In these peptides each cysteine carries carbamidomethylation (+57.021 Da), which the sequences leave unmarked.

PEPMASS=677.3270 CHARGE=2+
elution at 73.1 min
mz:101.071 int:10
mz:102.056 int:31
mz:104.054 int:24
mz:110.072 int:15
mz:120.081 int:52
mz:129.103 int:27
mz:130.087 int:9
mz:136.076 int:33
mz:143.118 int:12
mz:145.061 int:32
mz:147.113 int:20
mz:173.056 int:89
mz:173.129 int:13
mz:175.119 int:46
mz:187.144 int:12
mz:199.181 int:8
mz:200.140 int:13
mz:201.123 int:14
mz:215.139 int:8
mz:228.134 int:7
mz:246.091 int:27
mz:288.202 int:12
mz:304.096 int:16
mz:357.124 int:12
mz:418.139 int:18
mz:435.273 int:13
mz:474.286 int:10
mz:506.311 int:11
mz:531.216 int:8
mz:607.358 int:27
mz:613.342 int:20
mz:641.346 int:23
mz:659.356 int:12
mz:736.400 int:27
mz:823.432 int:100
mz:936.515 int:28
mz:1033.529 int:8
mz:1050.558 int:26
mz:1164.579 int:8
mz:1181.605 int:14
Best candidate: (+43.01)-EMNLSETAFIR, 0.99
Modified residues: carbamylation on the N-terminus
Chemical formula: C57H92N16O20S
Calculated monoisotopic mass: 1352.6395 Da
Error: -0.0 ppm
Bonds covered: 10 of 10
Precursor neutral mass: 1352.639 Da
Annotation: imm E (102.056), imm M (104.054), imm F (120.081), a1 (145.061), b1 (173.056), internal LS-CO (173.129), y1 (175.119), internal NL-CO (200.140), internal LS (201.123), internal NL (228.134), internal MN (246.091), y2 (288.202), b2 (304.096), b3 (418.139), y3 (435.273), y4 (506.311), y5 (607.358), y6 (736.400), y7 (823.432), y8 (936.515), y9-NH3 (1033.529), y9 (1050.558), y10-NH3 (1164.579), y10 (1181.605)

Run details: The sample derives from Homo sapiens. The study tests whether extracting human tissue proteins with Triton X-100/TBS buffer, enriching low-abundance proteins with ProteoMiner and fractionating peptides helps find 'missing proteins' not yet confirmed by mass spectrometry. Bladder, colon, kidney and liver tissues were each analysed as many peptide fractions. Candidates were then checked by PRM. The sample: material: liver tissue; method: LC-MS/MS, Q Exactive HF. The proteins had been digested by trypsin. Fragmentation | HCD.